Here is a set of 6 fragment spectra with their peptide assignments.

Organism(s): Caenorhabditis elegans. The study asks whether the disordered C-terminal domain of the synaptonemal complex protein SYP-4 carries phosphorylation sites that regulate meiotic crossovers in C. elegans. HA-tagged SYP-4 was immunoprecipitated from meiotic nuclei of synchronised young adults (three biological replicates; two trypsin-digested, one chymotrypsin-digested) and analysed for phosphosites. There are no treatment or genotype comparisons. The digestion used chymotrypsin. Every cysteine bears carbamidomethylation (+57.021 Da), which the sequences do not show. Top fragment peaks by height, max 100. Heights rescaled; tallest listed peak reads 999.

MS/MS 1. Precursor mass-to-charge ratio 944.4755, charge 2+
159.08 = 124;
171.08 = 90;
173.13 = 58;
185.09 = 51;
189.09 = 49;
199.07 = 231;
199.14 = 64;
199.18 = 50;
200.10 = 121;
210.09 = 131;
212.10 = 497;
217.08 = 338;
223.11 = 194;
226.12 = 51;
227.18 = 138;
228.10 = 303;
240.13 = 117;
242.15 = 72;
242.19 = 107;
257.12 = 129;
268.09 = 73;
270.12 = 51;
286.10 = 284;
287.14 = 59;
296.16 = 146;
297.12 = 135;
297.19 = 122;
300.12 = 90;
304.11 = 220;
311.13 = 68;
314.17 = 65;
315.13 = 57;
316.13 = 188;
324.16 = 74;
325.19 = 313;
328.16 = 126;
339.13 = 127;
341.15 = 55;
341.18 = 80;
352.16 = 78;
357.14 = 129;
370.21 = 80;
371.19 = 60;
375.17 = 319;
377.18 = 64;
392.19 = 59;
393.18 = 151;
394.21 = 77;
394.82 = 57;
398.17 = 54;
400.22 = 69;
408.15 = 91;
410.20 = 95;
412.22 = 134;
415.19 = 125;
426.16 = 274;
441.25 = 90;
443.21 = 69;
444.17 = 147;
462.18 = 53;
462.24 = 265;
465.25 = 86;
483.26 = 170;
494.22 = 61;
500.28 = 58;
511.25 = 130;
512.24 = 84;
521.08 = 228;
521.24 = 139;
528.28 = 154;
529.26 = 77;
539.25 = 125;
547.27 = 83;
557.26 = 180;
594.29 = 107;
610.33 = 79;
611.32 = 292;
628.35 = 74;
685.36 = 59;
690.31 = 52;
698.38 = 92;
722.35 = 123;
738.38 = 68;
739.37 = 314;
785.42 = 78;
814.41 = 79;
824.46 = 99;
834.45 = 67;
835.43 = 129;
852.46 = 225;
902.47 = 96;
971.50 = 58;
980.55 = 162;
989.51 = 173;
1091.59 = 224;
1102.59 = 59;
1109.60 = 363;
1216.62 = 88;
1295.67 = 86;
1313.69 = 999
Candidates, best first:
1. GTSESIPNISAQQLKEW | 0.99
Mass error: -0.5 ppm
Species: Caenorhabditis elegans
Interpreted peaks: {"y11": 1313.69, "internal-IPN": 325.19, "b3-H2O": 228.10, "internal-PNISAQ": 611.32, "internal-SES-H2O": 286.10, "y3": 462.24, "internal-SES": 304.11, "y2-H2O": 316.13, "b6-H2O": 557.26, "y8": 989.51, "internal-PNISA": 483.26, "b5-H2O": 444.17, "internal-SIPN": 412.22, "b4-H2O": 357.14, "internal-AQQ": 328.16, "internal-SAQQ": 415.19, "b2": 159.08, "y7": 902.47, "internal-AQQL": 441.25, "y10": 1216.62, "y11-H2O": 1295.67, "internal-QQL": 370.21, "y6-NH3": 814.41, "internal-ISAQ": 400.22, "internal-SAQ": 287.14, "y9": 1102.59, "y8-H2O": 971.50, "b5": 462.18}

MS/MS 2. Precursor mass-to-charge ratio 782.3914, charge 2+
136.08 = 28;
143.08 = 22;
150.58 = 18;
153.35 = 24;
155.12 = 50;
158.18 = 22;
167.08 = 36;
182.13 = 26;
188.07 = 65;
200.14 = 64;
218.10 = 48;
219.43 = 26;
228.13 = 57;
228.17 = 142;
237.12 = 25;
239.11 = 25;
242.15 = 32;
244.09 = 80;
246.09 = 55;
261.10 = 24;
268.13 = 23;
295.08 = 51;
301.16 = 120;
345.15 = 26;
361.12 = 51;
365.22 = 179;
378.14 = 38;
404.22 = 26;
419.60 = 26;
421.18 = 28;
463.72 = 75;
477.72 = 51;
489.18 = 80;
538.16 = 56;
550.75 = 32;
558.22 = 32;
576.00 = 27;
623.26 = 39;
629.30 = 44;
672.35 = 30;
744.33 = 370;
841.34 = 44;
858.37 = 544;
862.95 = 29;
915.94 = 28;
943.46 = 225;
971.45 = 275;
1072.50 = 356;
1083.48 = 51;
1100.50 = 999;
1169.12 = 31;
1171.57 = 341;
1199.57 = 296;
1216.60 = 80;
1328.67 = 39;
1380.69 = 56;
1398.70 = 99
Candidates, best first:
1. GSRPSGSDNLEVKAF | 0.99
Mass error: -0.4 ppm
Species: Caenorhabditis elegans
Interpreted peaks: {"b11": 1100.50, "b9": 858.37, "b8": 744.33, "a11": 1072.50, "a12": 1171.57, "b12": 1199.57, "b10": 971.45, "a10": 943.46, "y3": 365.22, "internal-VK": 228.17, "b3": 301.16, "b14": 1398.70, "internal-KA": 200.14, "internal-NL": 228.13, "b14-H2O": 1380.69, "b10-NH3++": 477.72, "b11-NH3": 1083.48, "b7": 629.30, "b9-NH3": 841.34, "b11++": 550.75, "b9-NH3++": 421.18, "y2": 237.12}

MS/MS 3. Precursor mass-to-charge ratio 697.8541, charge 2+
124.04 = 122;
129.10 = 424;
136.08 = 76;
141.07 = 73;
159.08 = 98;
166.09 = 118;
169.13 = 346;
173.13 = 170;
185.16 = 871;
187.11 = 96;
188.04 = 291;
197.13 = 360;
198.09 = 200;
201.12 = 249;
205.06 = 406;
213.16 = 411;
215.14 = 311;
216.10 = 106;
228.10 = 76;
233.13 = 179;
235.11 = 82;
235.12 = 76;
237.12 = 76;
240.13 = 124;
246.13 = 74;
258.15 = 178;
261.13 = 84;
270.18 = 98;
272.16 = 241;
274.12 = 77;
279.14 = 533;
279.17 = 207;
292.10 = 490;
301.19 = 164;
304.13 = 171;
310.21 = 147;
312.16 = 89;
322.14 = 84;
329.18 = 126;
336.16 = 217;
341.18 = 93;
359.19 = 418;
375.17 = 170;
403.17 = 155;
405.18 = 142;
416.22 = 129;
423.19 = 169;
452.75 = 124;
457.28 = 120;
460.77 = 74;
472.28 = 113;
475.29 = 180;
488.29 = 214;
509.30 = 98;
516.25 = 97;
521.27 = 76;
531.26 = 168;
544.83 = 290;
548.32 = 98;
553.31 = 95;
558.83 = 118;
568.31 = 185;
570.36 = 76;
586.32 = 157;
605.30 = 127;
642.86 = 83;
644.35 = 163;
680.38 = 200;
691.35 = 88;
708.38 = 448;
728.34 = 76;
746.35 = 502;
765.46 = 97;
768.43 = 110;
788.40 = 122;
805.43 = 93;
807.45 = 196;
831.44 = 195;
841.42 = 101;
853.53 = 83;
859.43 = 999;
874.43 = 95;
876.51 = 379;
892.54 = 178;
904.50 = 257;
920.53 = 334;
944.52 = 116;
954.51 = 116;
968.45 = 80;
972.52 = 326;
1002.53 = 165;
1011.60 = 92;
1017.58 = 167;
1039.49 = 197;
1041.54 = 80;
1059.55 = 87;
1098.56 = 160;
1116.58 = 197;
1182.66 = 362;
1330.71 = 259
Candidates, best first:
1. GTGLKECIISGM[Oxidation]L | 0.99
Mass error: -0.6 ppm
Species: Caenorhabditis elegans
Interpreted peaks: {"b8": 859.43, "y2": 279.14, "b7": 746.35, "internal-SGM[Oxidation]": 292.10, "y4-CH4SO": 359.19, "b9": 972.52, "y2-CH4SO": 215.14, "y3-CH4SO": 272.16, "y3": 336.16, "b3-H2O": 198.09, "b11": 1116.58, "a8": 831.44, "b6-H2O": 568.31, "internal-ISG": 258.15, "y4": 423.19, "internal-LKEC": 531.26, "y9-CH4SO": 1002.53, "a4": 301.19, "b11-H2O": 1098.56, "b6": 586.32, "internal-ECI": 403.17, "y4-H2O": 405.18, "b4": 329.18, "internal-ISG-H2O": 240.13, "b5": 457.28, "b9-H2O": 954.51, "a9": 944.52, "y5-CH4SO": 472.28, "b3": 216.10, "b8-H2O": 841.42, "b2": 159.08, "internal-ECII": 516.25, "y8-CH4SO": 874.43, "b10": 1059.55, "y2-H2O": 261.13, "b10-H2O": 1041.54, "b10-H2O++": 521.27, "b7-H2O": 728.34, "b2-H2O": 141.07}

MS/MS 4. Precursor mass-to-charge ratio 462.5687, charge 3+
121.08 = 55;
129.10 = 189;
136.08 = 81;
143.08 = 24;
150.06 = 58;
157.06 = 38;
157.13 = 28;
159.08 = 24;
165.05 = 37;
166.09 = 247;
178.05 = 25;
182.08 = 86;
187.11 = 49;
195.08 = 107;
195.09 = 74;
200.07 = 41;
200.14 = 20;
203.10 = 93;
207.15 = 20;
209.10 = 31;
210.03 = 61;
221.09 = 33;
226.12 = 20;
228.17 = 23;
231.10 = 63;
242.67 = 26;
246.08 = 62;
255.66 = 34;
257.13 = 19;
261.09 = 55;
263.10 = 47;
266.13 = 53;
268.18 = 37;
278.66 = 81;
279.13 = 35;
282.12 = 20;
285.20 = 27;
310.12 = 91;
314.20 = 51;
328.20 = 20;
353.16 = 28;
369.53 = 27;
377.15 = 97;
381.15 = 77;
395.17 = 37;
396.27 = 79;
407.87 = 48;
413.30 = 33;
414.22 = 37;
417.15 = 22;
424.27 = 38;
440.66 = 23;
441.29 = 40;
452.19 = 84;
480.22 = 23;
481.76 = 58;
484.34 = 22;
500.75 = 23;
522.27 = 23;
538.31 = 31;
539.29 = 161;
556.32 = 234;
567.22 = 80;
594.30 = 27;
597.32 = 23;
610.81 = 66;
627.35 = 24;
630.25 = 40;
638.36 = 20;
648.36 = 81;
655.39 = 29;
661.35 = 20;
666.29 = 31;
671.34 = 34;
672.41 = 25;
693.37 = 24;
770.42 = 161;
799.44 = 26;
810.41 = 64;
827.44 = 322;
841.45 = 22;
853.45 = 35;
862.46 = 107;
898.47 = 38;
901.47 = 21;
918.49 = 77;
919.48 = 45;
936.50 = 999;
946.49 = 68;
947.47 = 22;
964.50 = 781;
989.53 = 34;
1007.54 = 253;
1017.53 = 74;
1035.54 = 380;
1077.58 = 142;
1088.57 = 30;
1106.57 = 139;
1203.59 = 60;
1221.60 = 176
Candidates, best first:
1. KRGVDVDGHAANF | 0.99
Mass error: -0.4 ppm
Species: Caenorhabditis elegans
Interpreted peaks: {"a9": 936.50, "b9": 964.50, "b10": 1035.54, "b8": 827.44, "a10": 1007.54, "y1": 166.09, "b5": 556.32, "b5-NH3": 539.29, "b7": 770.42, "b11": 1106.57, "internal-DGH": 310.12, "b5++": 278.66, "internal-DGHA": 381.15, "internal-GH": 195.09, "b10-H2O": 1017.53, "b9-H2O": 946.49, "b12++": 610.81, "b8-NH3": 810.41, "b12-NH3": 1203.59, "internal-GHA": 266.13, "y2-NH3": 263.10, "b4": 441.29, "b4-NH3": 424.27, "b2-NH3": 268.18, "b8++": 414.22, "a4": 413.30, "internal-HA": 209.10, "b5-H2O": 538.31, "b11-H2O": 1088.57, "b6": 655.39, "b2": 285.20, "a8": 799.44, "internal-AA": 143.08, "b9-NH3": 947.47, "b6++": 328.20, "b6-NH3": 638.36, "internal-AAN": 257.13}

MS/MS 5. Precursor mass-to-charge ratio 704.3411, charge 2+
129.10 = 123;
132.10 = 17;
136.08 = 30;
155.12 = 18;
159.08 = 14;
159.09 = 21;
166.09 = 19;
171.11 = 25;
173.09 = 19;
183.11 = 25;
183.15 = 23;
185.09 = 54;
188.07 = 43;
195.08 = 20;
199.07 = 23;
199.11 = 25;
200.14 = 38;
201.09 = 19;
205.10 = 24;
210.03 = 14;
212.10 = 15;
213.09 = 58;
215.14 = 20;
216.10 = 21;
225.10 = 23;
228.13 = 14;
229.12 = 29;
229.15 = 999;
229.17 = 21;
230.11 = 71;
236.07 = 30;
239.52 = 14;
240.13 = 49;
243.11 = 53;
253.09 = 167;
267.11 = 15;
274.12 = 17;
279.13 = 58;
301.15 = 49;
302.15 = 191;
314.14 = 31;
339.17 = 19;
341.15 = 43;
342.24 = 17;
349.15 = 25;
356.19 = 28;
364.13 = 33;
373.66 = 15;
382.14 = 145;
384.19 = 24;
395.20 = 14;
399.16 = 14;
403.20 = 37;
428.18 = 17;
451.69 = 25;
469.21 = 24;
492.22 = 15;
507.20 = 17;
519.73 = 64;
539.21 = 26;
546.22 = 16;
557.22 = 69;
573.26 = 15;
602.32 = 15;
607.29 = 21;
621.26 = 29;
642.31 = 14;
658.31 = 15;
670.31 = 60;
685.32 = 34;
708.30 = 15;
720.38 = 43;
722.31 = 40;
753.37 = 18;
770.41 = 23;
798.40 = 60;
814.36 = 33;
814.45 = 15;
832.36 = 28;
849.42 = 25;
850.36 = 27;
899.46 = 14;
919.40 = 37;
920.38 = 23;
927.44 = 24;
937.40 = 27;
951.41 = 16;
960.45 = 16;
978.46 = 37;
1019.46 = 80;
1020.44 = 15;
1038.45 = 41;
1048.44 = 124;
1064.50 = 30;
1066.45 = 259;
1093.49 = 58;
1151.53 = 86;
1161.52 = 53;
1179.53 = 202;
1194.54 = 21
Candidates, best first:
1. DHEKPDQSEIPL | 0.99
Mass error: -0.1 ppm
Species: Caenorhabditis elegans
Interpreted peaks: {"y2": 229.15, "b9": 1066.45, "b10": 1179.53, "b2": 253.09, "b3": 382.14, "b9-H2O": 1048.44, "a10": 1151.53, "internal-PDQSE": 557.22, "internal-PDQSEI": 670.31, "internal-PD": 213.09, "internal-PD-CO": 185.09, "b10-H2O": 1161.52, "internal-PDQ": 341.15, "a9": 1038.45, "b6": 722.31, "b8-H2O": 919.40, "b3-H2O": 364.13, "b7-H2O": 832.36, "b7": 850.36, "b8": 937.40, "b8++": 469.21, "a2": 225.10, "b8-NH3": 920.38, "internal-QS": 216.10, "b5": 607.29, "y3": 342.24, "y1": 132.10, "internal-PDQS": 428.18, "b4-H2O": 492.22, "internal-HE": 267.11, "internal-HEK": 395.20}

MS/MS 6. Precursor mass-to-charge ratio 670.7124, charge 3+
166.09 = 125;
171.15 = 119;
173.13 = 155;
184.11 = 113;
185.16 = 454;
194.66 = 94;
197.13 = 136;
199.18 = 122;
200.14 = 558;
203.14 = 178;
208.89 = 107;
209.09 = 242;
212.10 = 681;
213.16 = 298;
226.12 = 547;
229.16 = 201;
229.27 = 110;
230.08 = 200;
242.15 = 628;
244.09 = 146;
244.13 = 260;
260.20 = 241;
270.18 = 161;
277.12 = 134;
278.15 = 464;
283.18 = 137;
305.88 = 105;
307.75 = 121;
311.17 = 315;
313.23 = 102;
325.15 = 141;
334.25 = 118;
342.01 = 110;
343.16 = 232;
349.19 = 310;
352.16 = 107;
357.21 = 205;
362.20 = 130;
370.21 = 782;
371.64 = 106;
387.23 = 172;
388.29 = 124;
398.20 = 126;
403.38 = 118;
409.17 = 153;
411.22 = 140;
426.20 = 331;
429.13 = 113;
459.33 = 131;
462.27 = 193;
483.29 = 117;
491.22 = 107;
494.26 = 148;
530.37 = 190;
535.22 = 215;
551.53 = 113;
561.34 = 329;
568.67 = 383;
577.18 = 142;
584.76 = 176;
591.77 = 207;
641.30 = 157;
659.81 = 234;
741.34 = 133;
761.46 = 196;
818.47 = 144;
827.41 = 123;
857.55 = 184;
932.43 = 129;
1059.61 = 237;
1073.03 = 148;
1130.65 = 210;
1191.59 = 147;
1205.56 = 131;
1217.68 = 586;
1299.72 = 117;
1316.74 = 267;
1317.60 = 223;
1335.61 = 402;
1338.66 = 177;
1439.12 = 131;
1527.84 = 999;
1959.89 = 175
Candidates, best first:
1. IQQIPNVSASDVEVAAKKL | 0.99
Mass error: -0.2 ppm
Species: Caenorhabditis elegans
Interpreted peaks: {"y15": 1527.84, "b3": 370.21, "b2": 242.15, "y12": 1217.68, "internal-PNV": 311.17, "y13": 1316.74, "y2": 260.20, "y10": 1059.61, "y11": 1130.65, "y5": 530.37, "y8": 857.55, "y4": 459.33, "internal-PNVS": 398.20, "y3": 388.29, "y13-NH3": 1299.72, "b4": 483.29}